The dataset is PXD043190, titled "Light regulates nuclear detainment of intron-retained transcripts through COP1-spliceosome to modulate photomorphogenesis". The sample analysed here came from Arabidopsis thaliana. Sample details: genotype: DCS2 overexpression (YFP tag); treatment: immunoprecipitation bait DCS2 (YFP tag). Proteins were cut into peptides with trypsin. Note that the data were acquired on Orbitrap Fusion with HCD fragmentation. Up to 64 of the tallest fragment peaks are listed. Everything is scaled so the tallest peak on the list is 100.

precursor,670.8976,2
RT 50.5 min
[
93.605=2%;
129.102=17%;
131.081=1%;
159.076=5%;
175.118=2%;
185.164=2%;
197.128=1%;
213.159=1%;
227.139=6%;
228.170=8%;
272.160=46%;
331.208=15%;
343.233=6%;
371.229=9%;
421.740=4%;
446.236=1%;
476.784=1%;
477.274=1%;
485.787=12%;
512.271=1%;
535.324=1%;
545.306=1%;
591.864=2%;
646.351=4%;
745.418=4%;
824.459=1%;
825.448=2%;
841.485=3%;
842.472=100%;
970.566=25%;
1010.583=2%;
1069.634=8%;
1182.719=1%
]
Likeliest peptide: SALVKPVTVN[Deamidated]VGR [high]
Modified residues: deamidation on N10; Chemical formula: C59H105N17O18; Error: -1.3 ppm; Bond coverage: 10 of 12; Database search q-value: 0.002; Observed mass: 1339.781 Da
Fragment ions: 175.12 [y1], 331.21 [y3], 446.24 [y4], 545.31 [y5], 646.35 [y6], 745.42 [y7], 842.47 [y8], 421.74 [y8++], 970.57 [y9], 485.79 [y9++], 1069.63 [y10], 535.32 [y10++], 1182.72 [y11], 591.86 [y11++], 159.08 [b2], 272.16 [b3], 371.23 [b4], 1010.58 [b10], 824.46 [y8-H2O], 825.45 [y8-NH3], 476.78 [y9-H2O++], 477.27 [y9-NH3++], 131.08 [a2], 343.23 [a4], 185.16 [LV-CO internal], 197.13 [PV internal], 213.16 [LV internal], 228.17 [VK internal], 512.27 [PVTVN[Deamidated] internal]